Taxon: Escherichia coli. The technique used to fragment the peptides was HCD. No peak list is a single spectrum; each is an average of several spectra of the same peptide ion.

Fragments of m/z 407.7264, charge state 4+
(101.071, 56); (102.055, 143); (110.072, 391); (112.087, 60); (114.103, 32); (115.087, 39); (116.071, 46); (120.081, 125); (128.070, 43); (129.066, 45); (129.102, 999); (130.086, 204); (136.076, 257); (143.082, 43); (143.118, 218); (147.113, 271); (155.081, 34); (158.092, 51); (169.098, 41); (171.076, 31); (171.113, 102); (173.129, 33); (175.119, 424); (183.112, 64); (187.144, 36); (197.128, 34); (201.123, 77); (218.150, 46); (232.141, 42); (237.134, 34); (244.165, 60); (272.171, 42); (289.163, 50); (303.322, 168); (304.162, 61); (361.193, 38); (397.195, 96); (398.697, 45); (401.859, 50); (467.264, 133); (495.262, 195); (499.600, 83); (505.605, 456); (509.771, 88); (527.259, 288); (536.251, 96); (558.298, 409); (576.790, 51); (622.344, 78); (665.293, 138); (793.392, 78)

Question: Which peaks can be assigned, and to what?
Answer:
175.12 y1 +R
304.16 y2 +E
536.25 y4 +TM
665.29 y5 +E
793.39 y6 +K
397.20 y6^2
509.77 y8^2 +PK
558.30 y9^2 +P
622.34 y10^2 +K
467.26 y12^3 +GV
505.61 y13^3 +D
158.09 y1-17
201.12 a2
102.06 imm E
112.09 imm R-17

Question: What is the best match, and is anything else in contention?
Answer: LDGVKPPKKETMER (99%)

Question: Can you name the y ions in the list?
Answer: y1, y2, y4, y5, y6, y8, y9, y10, y12 and y13.